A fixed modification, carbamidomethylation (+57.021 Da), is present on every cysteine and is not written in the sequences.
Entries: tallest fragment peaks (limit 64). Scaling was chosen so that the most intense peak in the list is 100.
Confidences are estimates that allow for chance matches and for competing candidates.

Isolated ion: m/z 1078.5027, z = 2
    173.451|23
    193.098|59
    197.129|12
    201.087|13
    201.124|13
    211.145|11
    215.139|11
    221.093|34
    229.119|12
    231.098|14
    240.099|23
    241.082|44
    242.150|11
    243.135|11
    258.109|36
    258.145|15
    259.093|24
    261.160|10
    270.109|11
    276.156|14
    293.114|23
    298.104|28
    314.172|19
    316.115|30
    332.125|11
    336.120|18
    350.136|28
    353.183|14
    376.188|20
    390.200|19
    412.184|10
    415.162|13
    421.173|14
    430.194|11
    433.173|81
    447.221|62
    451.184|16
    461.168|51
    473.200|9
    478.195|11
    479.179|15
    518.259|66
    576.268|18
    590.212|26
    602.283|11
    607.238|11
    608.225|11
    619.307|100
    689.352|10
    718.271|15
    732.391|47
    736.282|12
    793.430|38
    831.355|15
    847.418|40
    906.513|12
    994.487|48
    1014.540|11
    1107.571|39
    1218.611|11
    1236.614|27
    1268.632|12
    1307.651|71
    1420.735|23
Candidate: EEGYEQIAELFDITAGNEK [secure, 99%]
Mods: none
Elemental formula: C94H142N22O36
Mass error: -2.3 ppm
Explained intensity: 81%
Cleavages seen: 16 of 18
Protein match: Rubredoxin (rbr, D5RD91)
Protein positions: 43-61
Species: Fusobacterium nucleatum
Residues the ladder does not order: E18-K19
Annotation: 276.156 -> y2+; 390.200 -> y3+; 447.221 -> y4+; 518.259 -> y5+; 619.307 -> y6+; 732.391 -> y7+; 847.418 -> y8+; 994.487 -> y9+; 1107.571 -> y10+; 1236.614 -> y11+; 1307.651 -> y12+; 1420.735 -> y13+; 259.093 -> b2+; 316.115 -> b3+; 479.179 -> b4+; 608.225 -> b5+; 736.282 -> b6+; 258.145 -> y2-H2O+; 430.194 -> y4-NH3+; 602.283 -> y6-NH3+; 1218.611 -> y11-H2O+; 241.082 -> b2-H2O+; 298.104 -> b3-H2O+; 461.168 -> b4-H2O+; 590.212 -> b5-H2O+; 718.271 -> b6-H2O+; 831.355 -> b7-H2O+; 231.098 -> a2+; 451.184 -> a4+; 193.098 -> internal-GY-CO; 197.129 -> internal-IT-H2O; 201.087 -> internal-AE; 201.124 -> internal-DI-CO; 215.139 -> internal-IT; 221.093 -> internal-GY; 229.119 -> internal-DI; 240.099 -> internal-EQ-H2O; 242.150 -> internal-QI; 243.135 -> internal-EL; 258.109 -> internal-EQ; 261.160 -> internal-LF; 293.114 -> internal-YE; 314.172 -> internal-IAE; 332.125 -> internal-EGY-H2O; 350.136 -> internal-EGY; 376.188 -> internal-LFD; 421.173 -> internal-YEQ; 478.195 -> internal-GYEQ

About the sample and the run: Origin (species): Fusobacterium nucleatum subsp. nucleatum ATCC 23726. Sample conditions: strain: ATCC 23726; material: cells; genome: NZ_CP028109.1. Digestion of the proteins employed trypsin. Spectra from Orbitrap Fusion, fragmentation method HCD.